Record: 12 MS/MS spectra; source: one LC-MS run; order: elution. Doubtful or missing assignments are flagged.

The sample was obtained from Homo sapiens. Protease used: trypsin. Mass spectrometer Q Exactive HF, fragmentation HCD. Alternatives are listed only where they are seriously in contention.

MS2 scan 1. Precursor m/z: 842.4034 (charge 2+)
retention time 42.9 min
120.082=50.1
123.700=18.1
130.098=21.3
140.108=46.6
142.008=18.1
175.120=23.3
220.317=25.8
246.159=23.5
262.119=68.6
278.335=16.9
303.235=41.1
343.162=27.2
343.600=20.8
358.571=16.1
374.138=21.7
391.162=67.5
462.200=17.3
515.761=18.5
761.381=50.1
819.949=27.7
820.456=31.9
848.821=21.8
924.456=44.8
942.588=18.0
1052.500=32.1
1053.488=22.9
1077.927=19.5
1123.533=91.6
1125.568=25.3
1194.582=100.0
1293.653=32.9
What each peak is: 120.082 is F immonium, 175.120 is y1, 246.159 is y2, 262.119 is b2, 343.162 is internal-NEV, 374.138 is b3-NH3, 391.162 is b3, 761.381 is y6, 924.456 is y7, 1052.500 is y8, 1123.533 is y9, 1194.582 is y10, 1293.653 is y11
Plausible peptides:
1. FNEVAAQYSEDK[+56.0262]AR: 85%
Theoretical neutral mass: 1682.7900 Da
Protein's organism: Homo sapiens

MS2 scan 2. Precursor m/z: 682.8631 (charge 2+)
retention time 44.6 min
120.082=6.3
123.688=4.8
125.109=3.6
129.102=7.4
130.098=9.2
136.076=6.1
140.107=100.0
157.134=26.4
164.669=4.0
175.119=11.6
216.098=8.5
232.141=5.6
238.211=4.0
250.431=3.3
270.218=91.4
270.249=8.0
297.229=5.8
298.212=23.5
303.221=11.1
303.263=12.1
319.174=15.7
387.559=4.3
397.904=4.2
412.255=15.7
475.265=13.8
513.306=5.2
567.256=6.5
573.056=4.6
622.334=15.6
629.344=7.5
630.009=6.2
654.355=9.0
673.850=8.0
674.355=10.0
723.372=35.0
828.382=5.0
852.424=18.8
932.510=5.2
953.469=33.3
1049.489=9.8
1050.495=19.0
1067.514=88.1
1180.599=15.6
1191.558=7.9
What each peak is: 120.082 is F immonium, 157.134 is a1, 175.119 is y1, 216.098 is internal-NT, 232.141 is y2, 270.218 is a2, 298.212 is b2, 319.174 is y3, 412.255 is b3, 475.265 is y5, 513.306 is b4, 622.334 is y6, 674.355 is precursor-NH3(2+), 852.424 is y8, 953.469 is y9, 1050.495 is y10-NH3, 1067.514 is y10, 1180.599 is y11
Plausible peptides:
1. K[+56.0262]LNTETFGVSGR: 85%
Theoretical neutral mass: 1363.7096 Da
Protein's organism: Homo sapiens

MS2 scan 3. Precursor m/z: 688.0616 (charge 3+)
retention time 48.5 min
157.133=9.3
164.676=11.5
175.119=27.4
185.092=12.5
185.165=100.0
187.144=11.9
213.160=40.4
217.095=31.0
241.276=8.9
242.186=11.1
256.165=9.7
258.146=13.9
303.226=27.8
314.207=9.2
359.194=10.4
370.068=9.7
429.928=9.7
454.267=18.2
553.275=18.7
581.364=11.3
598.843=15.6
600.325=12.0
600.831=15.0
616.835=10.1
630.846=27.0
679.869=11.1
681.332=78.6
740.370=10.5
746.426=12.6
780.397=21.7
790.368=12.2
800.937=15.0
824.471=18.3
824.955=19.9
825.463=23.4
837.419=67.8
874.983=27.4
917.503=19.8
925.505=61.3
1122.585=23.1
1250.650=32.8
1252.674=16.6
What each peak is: 175.119 is y1, 185.165 is a2, 213.160 is b2, 242.186 is internal-LK, 258.146 is internal-TGV, 314.207 is b3, 359.194 is internal-VTTG, 454.267 is b5-H2O, 553.275 is y5, 616.835 is y12-H2O(2+), 681.332 is y7, 746.426 is y14(2+), 780.397 is y8, 824.471 is y16(2+), 837.419 is y9, 874.983 is y17(2+), 925.505 is y18(2+), 1122.585 is y11, 1250.650 is y12
Plausible peptides:
1. LVTTGVLKQTK[+56.0262]GVGASGSFR: 85%
Theoretical neutral mass: 2061.1582 Da
Protein's organism: Homo sapiens

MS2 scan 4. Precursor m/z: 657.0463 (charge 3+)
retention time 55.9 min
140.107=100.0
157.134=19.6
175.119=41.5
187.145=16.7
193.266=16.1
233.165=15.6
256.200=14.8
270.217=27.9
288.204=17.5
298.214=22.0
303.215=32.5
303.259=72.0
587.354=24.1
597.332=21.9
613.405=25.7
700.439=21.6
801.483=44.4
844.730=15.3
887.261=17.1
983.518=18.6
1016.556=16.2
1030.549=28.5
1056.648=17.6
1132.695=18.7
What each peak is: 175.119 is y1, 288.204 is y2, 587.354 is y5, 700.439 is y6, 801.483 is y7, 1056.648 is y9
Plausible peptides:
1. KVQSGNINAAK[+56.0262]TIADIIR picked at isotope +1: 40%

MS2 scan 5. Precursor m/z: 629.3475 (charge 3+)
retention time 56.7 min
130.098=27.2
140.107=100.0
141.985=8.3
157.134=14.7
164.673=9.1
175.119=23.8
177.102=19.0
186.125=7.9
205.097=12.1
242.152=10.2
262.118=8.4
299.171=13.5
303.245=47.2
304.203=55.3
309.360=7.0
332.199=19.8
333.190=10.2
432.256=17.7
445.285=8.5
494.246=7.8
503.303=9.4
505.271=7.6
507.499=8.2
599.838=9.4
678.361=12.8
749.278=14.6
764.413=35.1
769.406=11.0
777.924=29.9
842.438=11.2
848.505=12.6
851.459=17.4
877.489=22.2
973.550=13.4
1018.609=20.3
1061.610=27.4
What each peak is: 157.134 is a1, 175.119 is y1, 242.152 is internal-AVA, 262.118 is internal-NF, 304.203 is a2, 332.199 is b2, 333.190 is y3, 432.256 is y4, 445.285 is b3, 503.303 is y5, 505.271 is b8(2+), 599.838 is y10(2+), 764.413 is y7, 769.406 is y14-NH3(2+), 777.924 is y14(2+), 842.438 is y15-H2O(2+), 851.459 is y15(2+), 877.489 is y8, 1061.610 is y9
Plausible peptides:
1. K[+56.0262]FLDAGHK[+56.0262]LNFAVASR: 70%
2. [+56.0262]-KFLDAGHK[+56.0262]LNFAVASR: 20%
Localization is not certain.
Protein's organism: Homo sapiens

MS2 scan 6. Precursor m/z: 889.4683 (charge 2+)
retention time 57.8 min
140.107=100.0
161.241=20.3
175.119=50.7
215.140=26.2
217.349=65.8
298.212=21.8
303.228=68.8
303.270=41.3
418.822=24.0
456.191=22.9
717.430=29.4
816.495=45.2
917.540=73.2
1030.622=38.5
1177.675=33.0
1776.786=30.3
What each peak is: 175.119 is y1, 717.430 is y6, 816.495 is y7, 917.540 is y8, 1030.622 is y9, 1177.675 is y10
Plausible peptides:
1. ALADDDFLTVTGK[+56.0262]TVR: 40%

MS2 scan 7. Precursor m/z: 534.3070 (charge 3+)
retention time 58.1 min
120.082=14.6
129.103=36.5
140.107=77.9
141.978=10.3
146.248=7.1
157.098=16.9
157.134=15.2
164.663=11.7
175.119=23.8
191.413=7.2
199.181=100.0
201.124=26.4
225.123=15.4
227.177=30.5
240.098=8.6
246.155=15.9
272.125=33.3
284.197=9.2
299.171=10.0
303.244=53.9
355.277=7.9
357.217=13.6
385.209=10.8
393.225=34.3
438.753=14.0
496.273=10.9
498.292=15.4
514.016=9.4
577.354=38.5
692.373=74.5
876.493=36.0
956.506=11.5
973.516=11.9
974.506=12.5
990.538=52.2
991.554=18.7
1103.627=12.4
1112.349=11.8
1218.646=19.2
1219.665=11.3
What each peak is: 120.082 is F immonium, 129.103 is internal-GV-CO, 157.098 is internal-GV, 175.119 is y1, 199.181 is a2, 227.177 is b2, 246.155 is y2, 272.125 is internal-GVD, 284.197 is b3, 299.171 is internal-NK[+56.0262], 385.209 is internal-IGVD, 393.225 is y3, 438.753 is y6(2+), 498.292 is b5, 692.373 is y5, 876.493 is y6, 973.516 is y7-NH3, 990.538 is y7, 1103.627 is y8, 1218.646 is y9
Plausible peptides:
1. IIGVDINK[+56.0262]DK[+56.0262]FAR: 90%
Theoretical neutral mass: 1599.8984 Da
Protein's organism: Homo sapiens

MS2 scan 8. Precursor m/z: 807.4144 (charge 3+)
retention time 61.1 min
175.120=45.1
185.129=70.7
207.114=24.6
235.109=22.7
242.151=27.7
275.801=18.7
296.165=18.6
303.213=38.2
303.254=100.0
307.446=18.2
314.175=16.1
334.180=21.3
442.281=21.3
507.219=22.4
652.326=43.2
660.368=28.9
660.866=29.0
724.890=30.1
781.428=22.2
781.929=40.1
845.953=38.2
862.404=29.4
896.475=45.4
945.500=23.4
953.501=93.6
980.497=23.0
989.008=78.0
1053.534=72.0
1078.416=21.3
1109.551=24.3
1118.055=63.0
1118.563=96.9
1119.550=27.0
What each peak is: 175.120 is y1, 185.129 is b2, 296.165 is b3-H2O, 314.175 is b3, 652.326 is y4, 660.368 is y9(2+), 660.866 is y9(2+) isotope, 724.890 is y10(2+), 781.428 is y11(2+), 781.929 is y11(2+) isotope, 845.953 is y12(2+), 896.475 is y13(2+), 953.501 is y14(2+), 980.497 is y15-NH3(2+), 989.008 is y15(2+), 1053.534 is y16(2+), 1109.551 is y17-NH3(2+), 1118.055 is y17(2+), 1118.563 is y17(2+) isotope
Plausible peptides:
1. ALEEANTELEVK[+56.0262]IRDWYQR picked at isotope +1: 90%
Theoretical neutral mass: 2418.2179 Da
Protein's organism: Homo sapiens

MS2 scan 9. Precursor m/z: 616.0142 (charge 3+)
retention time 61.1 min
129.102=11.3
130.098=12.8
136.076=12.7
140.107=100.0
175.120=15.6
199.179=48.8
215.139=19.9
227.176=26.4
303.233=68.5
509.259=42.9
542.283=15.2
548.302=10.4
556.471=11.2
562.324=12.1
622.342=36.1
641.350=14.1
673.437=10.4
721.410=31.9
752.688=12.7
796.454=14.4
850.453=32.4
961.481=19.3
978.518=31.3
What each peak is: 129.102 is y1-H2O, 199.179 is a2, 227.176 is b2, 509.259 is y5, 542.283 is internal-DELK[+56.0262], 622.342 is y6, 721.410 is y7, 850.453 is y8, 961.481 is y9-NH3, 978.518 is y9
Plausible peptides:
1. IIVDELK[+56.0262]QEVISTSSK picked at isotope +1: 40%

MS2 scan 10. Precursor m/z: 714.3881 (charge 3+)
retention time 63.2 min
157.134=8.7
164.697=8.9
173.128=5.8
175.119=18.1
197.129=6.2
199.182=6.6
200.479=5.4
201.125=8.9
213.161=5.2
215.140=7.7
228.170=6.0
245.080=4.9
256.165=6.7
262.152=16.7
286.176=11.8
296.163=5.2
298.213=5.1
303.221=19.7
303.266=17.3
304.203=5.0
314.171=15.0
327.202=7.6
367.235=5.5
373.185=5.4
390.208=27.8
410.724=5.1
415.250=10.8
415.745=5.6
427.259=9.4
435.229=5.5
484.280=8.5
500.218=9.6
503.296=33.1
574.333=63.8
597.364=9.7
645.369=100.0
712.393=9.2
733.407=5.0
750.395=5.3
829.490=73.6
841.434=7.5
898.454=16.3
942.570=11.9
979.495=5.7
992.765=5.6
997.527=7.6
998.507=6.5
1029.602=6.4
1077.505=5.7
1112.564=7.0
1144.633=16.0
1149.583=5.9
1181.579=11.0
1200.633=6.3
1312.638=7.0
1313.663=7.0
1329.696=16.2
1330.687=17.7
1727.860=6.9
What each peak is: 157.134 is a1, 173.128 is internal-SL-CO, 175.119 is y1, 201.125 is internal-SL, 228.170 is internal-K[+56.0262]A-CO, 245.080 is internal-DE, 256.165 is internal-K[+56.0262]A, 262.152 is y2, 286.176 is a2, 296.163 is b2-H2O, 298.213 is internal-LK[+56.0262], 314.171 is b2, 327.202 is internal-K[+56.0262]AA, 373.185 is y3-NH3, 390.208 is y3, 415.250 is y7(2+), 427.259 is b3, 484.280 is b4, 503.296 is y4, 574.333 is y5, 597.364 is b5, 645.369 is y6, 712.393 is b6, 829.490 is y7, 841.434 is b7, 898.454 is b8, 942.570 is y8, 997.527 is b9, 1029.602 is y9, 1112.564 is b10, 1144.633 is y10, 1181.579 is b11-H2O
Plausible peptides:
1. [+56.0262]-KELGLDEGVDSLK[+56.0262]AAIQSR: 65%
2. K[+56.0262]ELGLDEGVDSLK[+56.0262]AAIQSR: 25%
Localization is not certain.
Protein's organism: Homo sapiens

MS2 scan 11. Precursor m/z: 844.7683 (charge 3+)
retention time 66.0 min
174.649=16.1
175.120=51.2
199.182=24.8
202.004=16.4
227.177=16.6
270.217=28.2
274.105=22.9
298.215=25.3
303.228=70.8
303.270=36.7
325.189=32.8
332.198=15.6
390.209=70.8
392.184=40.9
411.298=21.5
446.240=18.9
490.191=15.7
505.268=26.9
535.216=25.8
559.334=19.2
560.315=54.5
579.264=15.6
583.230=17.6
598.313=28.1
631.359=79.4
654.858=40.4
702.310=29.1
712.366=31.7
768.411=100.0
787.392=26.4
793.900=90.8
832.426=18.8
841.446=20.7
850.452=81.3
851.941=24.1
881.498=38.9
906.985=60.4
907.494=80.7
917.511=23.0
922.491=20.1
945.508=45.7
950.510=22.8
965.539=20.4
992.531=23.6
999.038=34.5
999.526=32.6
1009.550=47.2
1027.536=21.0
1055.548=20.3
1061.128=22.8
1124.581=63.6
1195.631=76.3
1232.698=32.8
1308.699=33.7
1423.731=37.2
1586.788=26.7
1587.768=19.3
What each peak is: 175.120 is y1, 199.182 is internal-LL-CO, 227.177 is internal-LL, 270.217 is internal-K[+56.0262]L-CO, 274.105 is b3, 298.215 is internal-K[+56.0262]L, 332.198 is internal-FK[+56.0262], 390.209 is y4, 392.184 is internal-LYD, 411.298 is internal-K[+56.0262]LL, 446.240 is internal-NFK[+56.0262], 505.268 is internal-LLYD, 535.216 is b5, 560.315 is y6, 598.313 is y12(2+), 631.359 is y7, 654.858 is y13(2+), 702.310 is b6-NH3, 712.366 is y14(2+), 768.411 is y8, 793.900 is y15(2+), 832.426 is b7, 841.446 is y16-H2O(2+), 850.452 is y16(2+), 881.498 is y9, 906.985 is y17(2+), 907.494 is y17(2+) isotope, 917.511 is a8, 945.508 is b8, 992.531 is y10-NH3, 999.038 is y18(2+), 1009.550 is y10, 1124.581 is y11, 1195.631 is y12, 1308.699 is y13, 1423.731 is y14, 1586.788 is y15
Plausible peptides:
1. SGENFK[+56.0262]LLYDLADQLHAAVGASR picked at isotope +1: 90%
Theoretical neutral mass: 2530.2816 Da
Protein's organism: Homo sapiens

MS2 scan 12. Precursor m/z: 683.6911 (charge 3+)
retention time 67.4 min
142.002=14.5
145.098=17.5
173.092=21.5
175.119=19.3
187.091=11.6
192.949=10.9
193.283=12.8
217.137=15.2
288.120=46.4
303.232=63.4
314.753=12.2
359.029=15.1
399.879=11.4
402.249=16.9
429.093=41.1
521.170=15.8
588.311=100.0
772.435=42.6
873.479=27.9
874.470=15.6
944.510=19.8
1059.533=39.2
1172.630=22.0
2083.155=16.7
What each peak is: 145.098 is a2, 173.092 is b2, 175.119 is y1, 288.120 is b3, 402.249 is y3, 588.311 is y5, 772.435 is y6, 873.479 is y7, 944.510 is y8, 1172.630 is y10
Plausible peptides:
1. TADVIIMMLDATK[+56.0262]GEVQR picked at isotope +2: 90%
Theoretical neutral mass: 2046.0489 Da
Protein's organism: Homo sapiens